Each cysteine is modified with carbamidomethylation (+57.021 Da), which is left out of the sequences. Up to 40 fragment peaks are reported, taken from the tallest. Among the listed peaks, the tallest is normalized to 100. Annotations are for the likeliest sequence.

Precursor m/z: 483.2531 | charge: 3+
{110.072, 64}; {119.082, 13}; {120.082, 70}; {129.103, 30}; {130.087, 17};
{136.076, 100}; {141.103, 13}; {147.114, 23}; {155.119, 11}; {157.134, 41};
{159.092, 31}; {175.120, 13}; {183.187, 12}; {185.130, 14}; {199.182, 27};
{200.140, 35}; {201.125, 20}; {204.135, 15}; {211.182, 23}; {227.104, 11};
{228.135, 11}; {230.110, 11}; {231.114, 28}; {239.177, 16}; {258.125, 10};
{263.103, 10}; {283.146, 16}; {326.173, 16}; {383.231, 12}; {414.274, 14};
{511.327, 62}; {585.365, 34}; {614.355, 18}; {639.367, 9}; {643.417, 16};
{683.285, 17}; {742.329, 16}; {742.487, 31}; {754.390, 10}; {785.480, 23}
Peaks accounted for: 147.114 (y(1) +K), 204.135 (y(2) +G), 414.274 (y(4) +PL), 511.327 (y(5) +P), 129.103 (y(1)-H2O), 130.087 (y(1)-NH3), 258.125 (b(2)-H2O), 683.285 (b(5)-H2O), 263.103 (int. FD), 110.072 (immonium H), 120.082 (immonium F), 136.076 (immonium Y)
First choice: QFYFDVHPPLGK
Est. probability: 90%
Also possible: none close
Modified residues: none; Molecular formula: C71H98N16O17; Theoretical neutral mass: 1446.7296 Da; Bonds covered: 4 of 11; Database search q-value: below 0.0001; Order not shown by the fragments: Q1-H7, P9-L10

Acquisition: Origin (species): Candida albicans. Sample details: material: isolated mitochondria; extract: FASP trypsin digest. Peptides were produced with trypsin as the protease. Which instrument and fragmentation? LTQ Orbitrap Elite and HCD.